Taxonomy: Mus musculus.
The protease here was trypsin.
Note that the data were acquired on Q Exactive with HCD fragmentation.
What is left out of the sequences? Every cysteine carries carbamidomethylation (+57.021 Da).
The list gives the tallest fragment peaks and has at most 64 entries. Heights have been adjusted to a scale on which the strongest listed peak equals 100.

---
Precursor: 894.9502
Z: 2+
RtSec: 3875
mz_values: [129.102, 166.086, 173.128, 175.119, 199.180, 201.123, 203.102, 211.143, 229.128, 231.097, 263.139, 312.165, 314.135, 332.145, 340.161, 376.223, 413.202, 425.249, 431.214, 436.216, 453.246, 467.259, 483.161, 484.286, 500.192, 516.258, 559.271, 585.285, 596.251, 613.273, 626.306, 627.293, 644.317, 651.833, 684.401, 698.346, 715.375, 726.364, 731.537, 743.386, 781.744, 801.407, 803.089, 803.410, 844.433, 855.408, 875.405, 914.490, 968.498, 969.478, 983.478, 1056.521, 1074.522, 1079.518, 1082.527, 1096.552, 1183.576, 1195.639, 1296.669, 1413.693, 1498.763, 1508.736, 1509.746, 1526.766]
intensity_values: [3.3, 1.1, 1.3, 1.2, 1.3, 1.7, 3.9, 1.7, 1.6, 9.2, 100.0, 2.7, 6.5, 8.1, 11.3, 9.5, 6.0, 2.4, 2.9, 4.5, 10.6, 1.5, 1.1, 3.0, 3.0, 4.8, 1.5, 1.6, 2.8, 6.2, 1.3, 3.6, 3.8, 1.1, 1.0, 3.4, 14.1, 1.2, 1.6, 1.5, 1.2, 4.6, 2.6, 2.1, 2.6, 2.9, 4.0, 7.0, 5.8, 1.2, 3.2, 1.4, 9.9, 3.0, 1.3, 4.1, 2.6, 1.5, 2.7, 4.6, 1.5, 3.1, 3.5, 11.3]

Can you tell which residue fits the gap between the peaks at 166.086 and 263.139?
For a gap of 97.053, the match is proline (P), with residue mass 97.053.

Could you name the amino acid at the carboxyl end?
Phenylalanine [F].

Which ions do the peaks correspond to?
166.086 -> y1; 173.128 -> internal TV-28; 201.123 -> internal TV; 203.102 -> a2; 211.143 -> internal LP; 231.097 -> b2; 263.139 -> y2; 314.135 -> b3-18; 332.145 -> b3; 340.161 -> internal PGGQ; 376.223 -> y3; 413.202 -> b4-18; 431.214 -> b4; 453.246 -> internal PGGQL; 484.286 -> internal QK[GG]L; 516.258 -> internal K[GG]LC; 559.271 -> b5; 644.317 -> internal QK[GG]LC; 698.346 -> y7-17; 715.375 -> y7; 801.407 -> b6; 803.410 -> b14-18^2; 844.433 -> y14^2; 875.405 -> y8; 914.490 -> b7; 1056.521 -> b8-18; 1074.522 -> b8; 1498.763 -> a13; 1508.736 -> b13-18; 1509.746 -> b13-17; 1526.766 -> b13

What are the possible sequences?
* TETVQK[GG]LCPGGQLPF | 0.99

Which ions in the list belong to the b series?
b2, b3, b4, b5, b6, b7, b8 and b13.